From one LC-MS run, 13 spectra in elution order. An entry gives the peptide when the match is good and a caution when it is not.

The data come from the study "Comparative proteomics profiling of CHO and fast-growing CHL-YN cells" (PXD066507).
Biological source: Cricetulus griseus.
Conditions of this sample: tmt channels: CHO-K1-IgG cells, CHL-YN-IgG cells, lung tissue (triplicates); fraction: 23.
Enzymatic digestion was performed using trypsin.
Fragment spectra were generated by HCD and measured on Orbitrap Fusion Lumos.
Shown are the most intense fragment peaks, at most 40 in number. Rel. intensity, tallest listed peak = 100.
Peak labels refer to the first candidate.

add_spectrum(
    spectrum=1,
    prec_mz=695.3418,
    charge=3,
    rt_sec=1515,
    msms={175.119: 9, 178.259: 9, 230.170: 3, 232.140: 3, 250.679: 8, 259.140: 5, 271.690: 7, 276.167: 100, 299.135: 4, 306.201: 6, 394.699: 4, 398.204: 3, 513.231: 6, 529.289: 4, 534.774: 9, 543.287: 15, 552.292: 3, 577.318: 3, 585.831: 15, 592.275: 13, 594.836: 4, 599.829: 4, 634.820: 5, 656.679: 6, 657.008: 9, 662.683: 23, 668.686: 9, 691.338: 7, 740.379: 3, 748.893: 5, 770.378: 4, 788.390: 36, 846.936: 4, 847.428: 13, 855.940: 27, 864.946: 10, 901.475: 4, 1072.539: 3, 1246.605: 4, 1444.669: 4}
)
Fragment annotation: 276.167 -> y2; 788.390 -> y7; 855.940 -> b14-98^2; 662.683 -> precursor-98^3; 543.287 -> b8-98^2; 592.275 -> b8^2; 175.119 -> y1; 271.690 -> b2^2; 691.338 -> y6; 513.231 -> PSNVD internal; 306.201 -> b3-98^2; 748.893 -> b12-98^2; 259.140 -> y2-17; 1246.605 -> y12; 599.829 -> b9-98^2; 1444.669 -> y14-98; 299.135 -> PSN internal; 394.699 -> y7^2; 901.475 -> y8; 770.378 -> y7-18; 1072.539 -> y10; 398.204 -> PSNV internal; 230.170 -> intact tag
Proposed peptide: [+229.1629]-RRS[+79.9663]ESSGNLPSNVDTR - 95%

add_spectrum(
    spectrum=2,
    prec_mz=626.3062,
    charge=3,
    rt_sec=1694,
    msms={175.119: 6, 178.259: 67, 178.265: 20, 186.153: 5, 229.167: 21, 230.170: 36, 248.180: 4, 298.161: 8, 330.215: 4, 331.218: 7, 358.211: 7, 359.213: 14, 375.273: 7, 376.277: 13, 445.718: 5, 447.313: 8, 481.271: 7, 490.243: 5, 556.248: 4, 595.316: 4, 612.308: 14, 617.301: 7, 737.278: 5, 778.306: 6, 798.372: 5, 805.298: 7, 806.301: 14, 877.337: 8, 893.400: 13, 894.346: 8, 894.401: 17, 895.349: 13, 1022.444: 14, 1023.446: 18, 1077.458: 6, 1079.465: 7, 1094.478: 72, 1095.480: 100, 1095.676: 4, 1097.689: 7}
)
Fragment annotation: 230.170 -> intact tag; 298.161 -> b3^2; 481.271 -> b2; 175.119 -> y1; 445.718 -> b6-18^2; 798.372 -> y6; 490.243 -> b7^2; 556.248 -> y4; 595.316 -> b3
Proposed peptide: [+229.1629]-NHNPSEAVLEHEDR picked at isotope +1 - 45% or other - 55%

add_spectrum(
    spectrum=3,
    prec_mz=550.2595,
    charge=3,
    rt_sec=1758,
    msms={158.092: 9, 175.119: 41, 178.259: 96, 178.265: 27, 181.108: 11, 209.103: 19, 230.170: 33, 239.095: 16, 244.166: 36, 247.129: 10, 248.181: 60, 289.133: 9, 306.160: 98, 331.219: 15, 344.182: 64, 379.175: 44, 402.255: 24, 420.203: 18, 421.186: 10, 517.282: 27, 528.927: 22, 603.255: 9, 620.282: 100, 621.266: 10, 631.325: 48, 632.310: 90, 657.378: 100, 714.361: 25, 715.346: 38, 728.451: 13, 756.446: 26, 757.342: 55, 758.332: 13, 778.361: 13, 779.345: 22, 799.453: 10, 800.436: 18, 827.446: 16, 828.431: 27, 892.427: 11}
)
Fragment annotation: 620.282 -> y5; 306.160 -> y2; 632.310 -> b4; 757.342 -> y6; 379.175 -> y6^2; 175.119 -> y1; 715.346 -> b5-64; 230.170 -> intact tag; 517.282 -> b3; 828.431 -> b6-64; 402.255 -> b2; 779.345 -> b5; 528.927 -> precursor-64^3; 209.103 -> HA internal; 420.203 -> y3; 331.219 -> b1; 892.427 -> b6; 181.108 -> HA-28 internal; 158.092 -> y1-17; 289.133 -> y2-17; 603.255 -> y5-17
Proposed peptide: [+229.1629]-TAN[+0.9840]DM[+15.9949]IHAENMR - 99%

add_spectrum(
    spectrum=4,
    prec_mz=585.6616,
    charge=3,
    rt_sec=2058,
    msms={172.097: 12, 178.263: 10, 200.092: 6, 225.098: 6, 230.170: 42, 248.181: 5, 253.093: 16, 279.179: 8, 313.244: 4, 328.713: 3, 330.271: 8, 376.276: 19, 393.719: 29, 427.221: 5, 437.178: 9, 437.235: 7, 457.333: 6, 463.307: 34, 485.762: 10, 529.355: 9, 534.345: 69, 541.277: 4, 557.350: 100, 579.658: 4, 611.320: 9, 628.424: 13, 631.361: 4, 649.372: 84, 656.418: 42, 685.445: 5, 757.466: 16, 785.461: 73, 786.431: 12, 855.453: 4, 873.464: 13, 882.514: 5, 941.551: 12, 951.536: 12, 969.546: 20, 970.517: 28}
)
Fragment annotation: 557.350 -> b2; 649.372 -> y4; 785.461 -> b4; 534.345 -> y3; 656.418 -> b3; 230.170 -> intact tag; 463.307 -> y2; 393.719 -> y5^2; 970.517 -> y7; 969.546 -> b6; 376.276 -> y1; 757.466 -> a4; 253.093 -> HD internal; 873.464 -> y6; 628.424 -> a3; 951.536 -> b6-18; 941.551 -> a6; 786.431 -> y5; 485.762 -> y7^2; 529.355 -> a2; 437.178 -> PSHD internal; 611.320 -> b8^2; 279.179 -> b2^2; 437.235 -> y6^2; 225.098 -> SH internal; 882.514 -> b5; 541.277 -> y8-18^2; 855.453 -> y6-18; 631.361 -> y4-18; 579.658 -> precursor-18^3; 328.713 -> b3^2
Proposed peptide: [+229.1629]-VK[+100.0160]VEPSHDASK[+229.1629] - 90%

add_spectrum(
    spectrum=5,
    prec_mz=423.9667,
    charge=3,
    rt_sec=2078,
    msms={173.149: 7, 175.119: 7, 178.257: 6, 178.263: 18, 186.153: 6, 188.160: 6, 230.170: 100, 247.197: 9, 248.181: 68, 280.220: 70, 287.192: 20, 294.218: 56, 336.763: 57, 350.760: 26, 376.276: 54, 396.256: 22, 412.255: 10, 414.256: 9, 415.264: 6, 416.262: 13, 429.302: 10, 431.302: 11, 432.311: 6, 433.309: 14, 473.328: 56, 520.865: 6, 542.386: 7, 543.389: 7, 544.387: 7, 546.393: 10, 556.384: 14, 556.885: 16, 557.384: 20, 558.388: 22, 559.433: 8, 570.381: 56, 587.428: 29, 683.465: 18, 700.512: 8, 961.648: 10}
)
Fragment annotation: 230.170 -> intact tag; 570.381 -> b3; 473.328 -> y2; 376.276 -> y1; 683.465 -> b4
Proposed peptide: [+229.1629]-LRAILPK[+229.1629] picked at isotope +1 - 85% or [+229.1629]-LARLPLK[+229.1629] picked at isotope +1 - 5%
More than one peptide fits the precursor and some of the fragments.

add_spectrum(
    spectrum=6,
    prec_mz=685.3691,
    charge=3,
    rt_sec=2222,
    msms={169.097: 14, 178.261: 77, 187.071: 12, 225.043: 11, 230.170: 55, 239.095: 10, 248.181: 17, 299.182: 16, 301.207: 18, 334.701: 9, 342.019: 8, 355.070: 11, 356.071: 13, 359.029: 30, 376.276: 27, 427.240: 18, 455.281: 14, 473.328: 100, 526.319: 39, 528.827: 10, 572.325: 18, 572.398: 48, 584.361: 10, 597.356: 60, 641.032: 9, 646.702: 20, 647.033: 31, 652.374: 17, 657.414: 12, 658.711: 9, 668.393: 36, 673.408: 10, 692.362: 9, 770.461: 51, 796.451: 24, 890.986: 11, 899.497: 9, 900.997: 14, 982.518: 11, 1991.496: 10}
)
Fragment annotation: 473.328 -> y2; 597.356 -> b5; 230.170 -> intact tag; 770.461 -> y5; 526.319 -> b4; 668.393 -> b6; 376.276 -> y1; 796.451 -> b7; 169.097 -> PA internal; 455.281 -> b3; 187.071 -> GE internal; 982.518 -> b9; 584.361 -> y3-18; 673.408 -> y4; 899.497 -> y6
Proposed peptide: [+229.1629]-GPAAAAQGEATEPAEPK[+229.1629] picked at isotope +1 - 99%

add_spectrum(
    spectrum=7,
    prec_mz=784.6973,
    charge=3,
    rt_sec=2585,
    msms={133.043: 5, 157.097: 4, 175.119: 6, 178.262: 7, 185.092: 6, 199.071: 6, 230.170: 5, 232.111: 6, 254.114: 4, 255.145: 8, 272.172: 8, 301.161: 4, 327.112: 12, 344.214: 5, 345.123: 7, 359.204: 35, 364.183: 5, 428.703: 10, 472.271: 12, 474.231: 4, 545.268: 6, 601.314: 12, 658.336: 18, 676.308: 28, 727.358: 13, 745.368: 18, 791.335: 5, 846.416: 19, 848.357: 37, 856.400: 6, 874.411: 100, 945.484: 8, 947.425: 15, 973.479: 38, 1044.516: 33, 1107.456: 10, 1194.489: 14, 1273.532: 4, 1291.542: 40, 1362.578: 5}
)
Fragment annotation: 874.411 -> b6; 973.479 -> b7; 848.357 -> y8; 359.204 -> y3; 1044.516 -> b8; 676.308 -> y6; 846.416 -> a6; 658.336 -> b4; 745.368 -> b5; 947.425 -> y9; 1194.489 -> y11; 727.358 -> b5-18; 472.271 -> b2; 601.314 -> b3; 1107.456 -> y10; 272.172 -> y2; 255.145 -> y2-17; 945.484 -> a7; 856.400 -> b6-18; 545.268 -> y5; 185.092 -> AP[+15.9949] internal; 175.119 -> y1; 791.335 -> y7; 344.214 -> b1; 230.170 -> intact tag; 133.043 -> imm C(cam); 157.097 -> VG internal; 474.231 -> y4
Proposed peptide: [+229.1629]-NQEGSEVAP[+15.9949]SC[+57.0215]VGDMADSPR picked at isotope +1 - 90%

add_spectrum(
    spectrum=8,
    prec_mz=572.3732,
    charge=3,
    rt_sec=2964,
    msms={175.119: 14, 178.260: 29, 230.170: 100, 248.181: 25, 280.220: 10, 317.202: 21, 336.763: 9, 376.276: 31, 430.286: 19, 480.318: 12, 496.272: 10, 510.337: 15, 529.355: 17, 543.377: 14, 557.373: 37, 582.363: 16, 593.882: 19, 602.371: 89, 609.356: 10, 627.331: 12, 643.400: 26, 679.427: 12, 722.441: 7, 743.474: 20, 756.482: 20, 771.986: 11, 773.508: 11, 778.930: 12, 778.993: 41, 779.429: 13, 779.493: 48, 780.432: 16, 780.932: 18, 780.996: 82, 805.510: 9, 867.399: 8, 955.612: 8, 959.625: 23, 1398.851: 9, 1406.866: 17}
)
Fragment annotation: 230.170 -> intact tag; 602.371 -> y3; 557.373 -> b6^2; 376.276 -> y1; 643.400 -> b4; 959.625 -> y4; 317.202 -> b1; 756.482 -> b5; 593.882 -> y6^2; 430.286 -> b2; 529.355 -> b3; 480.318 -> y4^2
Proposed peptide: [+229.1629]-SIVNIK[+229.1629]PEK[+229.1629] - 99%

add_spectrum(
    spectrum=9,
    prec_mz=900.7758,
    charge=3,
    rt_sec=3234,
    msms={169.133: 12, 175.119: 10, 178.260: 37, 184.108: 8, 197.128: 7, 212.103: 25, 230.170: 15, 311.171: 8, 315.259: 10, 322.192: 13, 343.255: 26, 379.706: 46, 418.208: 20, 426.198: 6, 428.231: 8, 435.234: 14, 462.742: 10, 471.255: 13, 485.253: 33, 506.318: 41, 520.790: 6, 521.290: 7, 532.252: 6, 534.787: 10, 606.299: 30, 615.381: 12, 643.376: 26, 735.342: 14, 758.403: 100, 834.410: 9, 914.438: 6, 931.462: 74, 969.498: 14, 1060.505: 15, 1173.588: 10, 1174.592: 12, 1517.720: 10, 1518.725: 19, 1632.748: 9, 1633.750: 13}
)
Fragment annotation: 758.403 -> b4; 931.462 -> y8; 379.706 -> b4^2; 506.318 -> b2; 485.253 -> b6^2; 606.299 -> y5; 343.255 -> b1; 643.376 -> b3; 212.103 -> PN internal; 418.208 -> y3-17; 230.170 -> intact tag; 1060.505 -> y9; 435.234 -> y3; 735.342 -> y6; 969.498 -> b6; 1633.750 -> y15+i; 322.192 -> b3^2; 615.381 -> a3; 1174.592 -> y10+i; 169.133 -> PV-28 internal; 534.787 -> b7^2; 175.119 -> y1; 315.259 -> a1; 1173.588 -> y10; 1517.720 -> y14; 834.410 -> y7; 1632.748 -> y15; 184.108 -> PN-28 internal; 428.231 -> b5^2; 311.171 -> PNV internal; 197.128 -> PV internal; 426.198 -> DPNV internal; 914.438 -> y8-17; 532.252 -> y4-17
Proposed peptide: [+229.1629]-LYHDPNVN[+0.9840]GGTELEPVEGNPYR - 95%

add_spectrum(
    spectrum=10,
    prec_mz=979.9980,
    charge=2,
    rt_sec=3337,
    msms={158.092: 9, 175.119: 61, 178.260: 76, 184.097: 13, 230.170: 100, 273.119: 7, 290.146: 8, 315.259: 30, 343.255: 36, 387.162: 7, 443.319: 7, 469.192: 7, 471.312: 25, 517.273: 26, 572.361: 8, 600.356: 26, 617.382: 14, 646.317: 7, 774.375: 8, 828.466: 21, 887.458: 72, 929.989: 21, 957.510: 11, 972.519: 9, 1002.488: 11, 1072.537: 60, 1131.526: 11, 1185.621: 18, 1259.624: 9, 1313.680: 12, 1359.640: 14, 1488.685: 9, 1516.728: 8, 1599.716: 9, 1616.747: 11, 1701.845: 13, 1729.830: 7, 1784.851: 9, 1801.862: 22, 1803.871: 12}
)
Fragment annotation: 230.170 -> intact tag; 887.458 -> y7; 175.119 -> y1; 1072.537 -> b6; 343.255 -> b1; 315.259 -> a1; 600.356 -> b3; 517.273 -> y4; 471.312 -> b2; 828.466 -> b4; 1185.621 -> b7; 1359.640 -> y10; 1313.680 -> b8; 957.510 -> b5; 1131.526 -> y9; 1002.488 -> y8; 1616.747 -> y12; 1488.685 -> y11; 158.092 -> y1-17; 1599.716 -> y12-17; 774.375 -> y6; 572.361 -> a3; 290.146 -> y2; 443.319 -> a2; 646.317 -> y5; 273.119 -> y2-17; 387.162 -> y3-17
Proposed peptide: [+229.1629]-LQEK[+100.0160]EDLQELNDR - 90%

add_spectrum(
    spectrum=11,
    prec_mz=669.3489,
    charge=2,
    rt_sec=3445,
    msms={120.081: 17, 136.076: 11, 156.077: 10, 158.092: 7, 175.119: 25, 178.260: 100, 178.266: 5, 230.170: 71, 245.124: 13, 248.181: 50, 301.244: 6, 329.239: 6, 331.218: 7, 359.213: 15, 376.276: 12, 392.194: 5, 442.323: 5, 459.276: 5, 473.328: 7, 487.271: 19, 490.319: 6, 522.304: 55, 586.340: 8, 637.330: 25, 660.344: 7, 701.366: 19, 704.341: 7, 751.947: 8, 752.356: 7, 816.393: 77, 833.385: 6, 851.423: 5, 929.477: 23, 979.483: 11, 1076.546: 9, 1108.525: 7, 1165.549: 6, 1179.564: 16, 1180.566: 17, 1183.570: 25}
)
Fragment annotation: 816.393 -> b5; 230.170 -> intact tag; 522.304 -> y4; 175.119 -> y1; 637.330 -> y5; 929.477 -> b6; 701.366 -> b4; 487.271 -> b2; 120.081 -> imm F; 359.213 -> b1; 245.124 -> y2-17; 979.483 -> y8; 1076.546 -> b7; 586.340 -> b3; 158.092 -> y1-17; 660.344 -> precursor-18^2; 752.356 -> y6; 331.218 -> a1; 392.194 -> y3-17; 459.276 -> a2; 851.423 -> y7
Proposed peptide: [+229.1629]-EQVN[+0.9840]DLFSR - 99%

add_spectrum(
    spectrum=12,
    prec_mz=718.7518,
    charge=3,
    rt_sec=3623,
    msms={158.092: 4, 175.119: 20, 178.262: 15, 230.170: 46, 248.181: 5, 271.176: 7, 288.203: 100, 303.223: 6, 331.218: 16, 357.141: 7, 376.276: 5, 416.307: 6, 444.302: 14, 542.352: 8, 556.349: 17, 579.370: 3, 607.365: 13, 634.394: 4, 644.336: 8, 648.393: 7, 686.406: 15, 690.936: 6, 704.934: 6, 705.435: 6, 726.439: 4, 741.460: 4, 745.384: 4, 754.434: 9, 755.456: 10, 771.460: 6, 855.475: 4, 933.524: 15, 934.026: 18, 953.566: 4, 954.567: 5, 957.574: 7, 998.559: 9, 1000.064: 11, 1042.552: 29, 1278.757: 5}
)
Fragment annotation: 288.203 -> y2; 230.170 -> intact tag; 1042.552 -> y10; 175.119 -> y1; 934.026 -> b13^2+i; 556.349 -> b5^2; 331.218 -> b1; 933.524 -> b13^2; 444.302 -> b2; 607.365 -> b3; 755.456 -> b9^2; 754.434 -> b4; 644.336 -> y6; 542.352 -> K[+229.1629]PS internal; 271.176 -> y2-17; 648.393 -> b7^2; 357.141 -> PSGD internal; 303.223 -> a1; 705.435 -> b8^2+i; 704.934 -> b8^2; 416.307 -> a2; 1278.757 -> b7-17; 158.092 -> y1-17; 745.384 -> y7; 855.475 -> y13^2; 726.439 -> a4; 579.370 -> a3
Proposed peptide: [+229.1629]-TIYFK[+229.1629]PSLTPSGDLR picked at isotope +1 - 99%

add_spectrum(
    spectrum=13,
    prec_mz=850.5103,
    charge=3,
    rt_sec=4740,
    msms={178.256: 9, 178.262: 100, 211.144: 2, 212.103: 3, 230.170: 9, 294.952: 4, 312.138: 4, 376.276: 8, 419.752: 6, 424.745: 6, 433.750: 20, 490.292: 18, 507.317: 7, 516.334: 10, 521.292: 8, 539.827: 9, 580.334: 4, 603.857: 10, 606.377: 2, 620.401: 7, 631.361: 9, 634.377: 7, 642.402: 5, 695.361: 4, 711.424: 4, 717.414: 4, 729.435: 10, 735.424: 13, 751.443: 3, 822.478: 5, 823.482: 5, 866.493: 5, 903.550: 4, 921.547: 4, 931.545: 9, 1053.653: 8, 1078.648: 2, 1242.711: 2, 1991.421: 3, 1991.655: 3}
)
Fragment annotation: 433.750 -> b6^2; 490.292 -> b7^2; 729.435 -> b5; 516.334 -> y3-64; 603.857 -> b9^2; 230.170 -> intact tag; 539.827 -> b8^2; 631.361 -> y4-64; 376.276 -> y1; 1053.653 -> y8-64; 424.745 -> b6-18^2; 866.493 -> b6; 642.402 -> b4; 580.334 -> y3; 711.424 -> b5-18; 695.361 -> y4; 1078.648 -> b8
Proposed peptide: [+229.1629]-EVLASHLVQLIPILVN[+0.9840]GM[+15.9949]K[+229.1629] - 80% or other - 20%